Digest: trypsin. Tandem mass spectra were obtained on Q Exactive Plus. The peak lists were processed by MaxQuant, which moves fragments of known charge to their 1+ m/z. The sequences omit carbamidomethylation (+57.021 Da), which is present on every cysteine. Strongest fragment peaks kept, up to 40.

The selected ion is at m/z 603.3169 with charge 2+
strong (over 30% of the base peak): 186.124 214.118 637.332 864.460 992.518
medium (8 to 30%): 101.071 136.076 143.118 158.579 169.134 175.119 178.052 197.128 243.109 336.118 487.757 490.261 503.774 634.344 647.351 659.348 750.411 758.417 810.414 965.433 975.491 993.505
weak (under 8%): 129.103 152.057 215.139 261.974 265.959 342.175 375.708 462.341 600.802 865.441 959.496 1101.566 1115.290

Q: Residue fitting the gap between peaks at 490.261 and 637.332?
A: A gap of 147.071 fits phenylalanine (F), residue mass 147.068.

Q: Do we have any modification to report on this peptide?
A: No.

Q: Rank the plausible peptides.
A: NVQNIFSVER
Confidence in the match: 99%

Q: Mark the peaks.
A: 101.071 = immonium Q; 175.119 = y1; 186.124 = a2; 214.118 = b2; 243.109 = internal QN; 342.175 = b3; 375.708 = y6++; 487.757 = y8-H2O++; 490.261 = y4; 637.332 = y5; 750.411 = y6; 864.460 = y7; 975.491 = y8-NH3; 992.518 = y8